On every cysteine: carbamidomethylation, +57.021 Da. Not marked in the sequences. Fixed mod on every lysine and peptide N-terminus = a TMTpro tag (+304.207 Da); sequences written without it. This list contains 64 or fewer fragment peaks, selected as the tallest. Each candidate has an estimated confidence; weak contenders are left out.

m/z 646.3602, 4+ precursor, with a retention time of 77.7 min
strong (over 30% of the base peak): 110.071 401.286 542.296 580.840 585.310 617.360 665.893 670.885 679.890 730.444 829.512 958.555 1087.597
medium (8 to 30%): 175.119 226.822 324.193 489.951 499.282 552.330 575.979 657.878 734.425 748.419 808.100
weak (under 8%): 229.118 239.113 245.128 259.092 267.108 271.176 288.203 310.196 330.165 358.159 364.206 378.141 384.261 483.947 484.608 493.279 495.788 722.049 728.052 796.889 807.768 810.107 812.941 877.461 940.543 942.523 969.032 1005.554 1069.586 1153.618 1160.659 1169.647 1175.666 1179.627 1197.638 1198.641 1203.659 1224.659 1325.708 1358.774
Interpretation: GERPFVLGPTHEEVITDLIR
ID confidence: confident, 99%
Elemental formula: C110[13C]7H189N29[15N]2O34; Precursor error: -2.8 ppm; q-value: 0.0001; Order not fixed by the main ion series: G1-R3, P4-V6, T16-D17
Annotation:
- imm H, 110.071
- y1, 175.119
- internal EV, 229.118
- internal TH, 239.113
- internal PF, 245.128
- internal EE, 259.092
- internal HE, 267.108
- y2-17, 271.176
- y2, 288.203
- b3(2+), 324.193
- internal ITD, 330.165
- internal EEV, 358.159
- b4-17(2+), 364.206
- y3-17, 384.261
- y3, 401.286
- b6(2+), 495.788
- b11(3+), 499.282
- b12(3+), 542.296
- b7(2+), 552.330
- b8(2+), 580.840
- b13(3+), 585.310
- y5, 617.360
- b10-18(2+), 670.885
- b10(2+), 679.890
- b17(3+), 728.052
- y6, 730.444
- b11(2+), 748.419
- b12(2+), 812.941
- y7, 829.512
- b13(2+), 877.461
- y8-18, 940.543
- y8, 958.555
- y9-18, 1069.586
- y9, 1087.597
- y10, 1224.659
- y11, 1325.708
- b10, 1358.774

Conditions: Enzymatic digestion was performed using trypsin. Acquired on Orbitrap Fusion Lumos.